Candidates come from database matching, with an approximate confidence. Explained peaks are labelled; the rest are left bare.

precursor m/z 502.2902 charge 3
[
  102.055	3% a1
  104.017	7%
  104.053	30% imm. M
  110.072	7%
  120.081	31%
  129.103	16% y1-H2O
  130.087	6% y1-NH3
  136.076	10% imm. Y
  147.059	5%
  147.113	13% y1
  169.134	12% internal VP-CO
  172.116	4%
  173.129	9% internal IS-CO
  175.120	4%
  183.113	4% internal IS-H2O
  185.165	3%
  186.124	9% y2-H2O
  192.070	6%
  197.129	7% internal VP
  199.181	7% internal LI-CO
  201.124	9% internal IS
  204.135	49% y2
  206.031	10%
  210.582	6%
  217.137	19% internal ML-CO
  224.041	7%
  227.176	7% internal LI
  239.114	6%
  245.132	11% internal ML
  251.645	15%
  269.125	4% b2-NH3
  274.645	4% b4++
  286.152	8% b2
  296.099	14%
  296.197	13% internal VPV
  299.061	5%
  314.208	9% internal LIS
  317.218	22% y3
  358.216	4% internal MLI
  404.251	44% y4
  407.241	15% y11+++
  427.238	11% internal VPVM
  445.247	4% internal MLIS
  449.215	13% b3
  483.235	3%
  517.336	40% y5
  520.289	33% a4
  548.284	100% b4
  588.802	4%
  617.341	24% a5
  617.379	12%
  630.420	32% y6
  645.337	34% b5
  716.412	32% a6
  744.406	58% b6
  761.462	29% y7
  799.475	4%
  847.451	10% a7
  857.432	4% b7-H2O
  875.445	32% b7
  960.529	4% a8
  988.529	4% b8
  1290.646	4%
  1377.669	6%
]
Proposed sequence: ERYVPVMLISIGK
Probability: 0.50
Not ruled out: ERYVPVMLLSIGK, 0.45
Neutral mass: 1503.849 Da

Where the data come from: The sample analysed here came from Bacillus subtilis subsp. subtilis str. 168. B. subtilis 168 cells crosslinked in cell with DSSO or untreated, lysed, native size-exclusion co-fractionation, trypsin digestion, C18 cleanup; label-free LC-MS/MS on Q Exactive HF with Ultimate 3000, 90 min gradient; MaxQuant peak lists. Digestion: trypsin.